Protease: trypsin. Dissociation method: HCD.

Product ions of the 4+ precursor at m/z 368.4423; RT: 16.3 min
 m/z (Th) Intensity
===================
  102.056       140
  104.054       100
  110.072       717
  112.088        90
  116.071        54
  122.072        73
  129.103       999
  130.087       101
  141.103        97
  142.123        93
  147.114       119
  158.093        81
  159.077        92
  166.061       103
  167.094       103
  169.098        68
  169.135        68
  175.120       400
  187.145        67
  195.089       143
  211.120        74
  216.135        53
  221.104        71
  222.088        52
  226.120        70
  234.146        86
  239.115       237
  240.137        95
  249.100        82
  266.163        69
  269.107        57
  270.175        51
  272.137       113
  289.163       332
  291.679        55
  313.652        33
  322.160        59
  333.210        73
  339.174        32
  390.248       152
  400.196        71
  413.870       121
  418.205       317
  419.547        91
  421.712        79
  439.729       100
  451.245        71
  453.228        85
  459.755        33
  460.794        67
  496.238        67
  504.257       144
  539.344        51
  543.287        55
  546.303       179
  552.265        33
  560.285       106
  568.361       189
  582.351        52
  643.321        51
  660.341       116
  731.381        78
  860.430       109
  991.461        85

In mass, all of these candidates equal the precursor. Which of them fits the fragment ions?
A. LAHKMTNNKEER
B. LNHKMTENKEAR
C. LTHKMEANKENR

Option C: LTHKMEANKENR. Matched b and y ion counts: 2 for A, 2 for B and 12 for C.

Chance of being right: 0.90
Assignments: 175.120 = y1, 289.163 = y2, 418.205 = y3, 546.303 = y4, 660.341 = y5, 731.381 = y6, 860.430 = y7, 991.461 = y8, 496.238 = y8(2+), 560.285 = y9(2+), 419.547 = y10(3+), 453.228 = y11(3+), 158.093 = y1-17, 272.137 = y2-17, 400.196 = y3-18, 643.321 = y5-17, 322.160 = y5-17(2+), 421.712 = y7-18(2+), 187.145 = a2, 211.120 = int. TH-28, 221.104 = int. TH-18, 239.115 = int. TH, 266.163 = int. HK, 102.056 = imm(E), 104.054 = imm(M), 110.072 = imm(H), 112.088 = imm(R-17)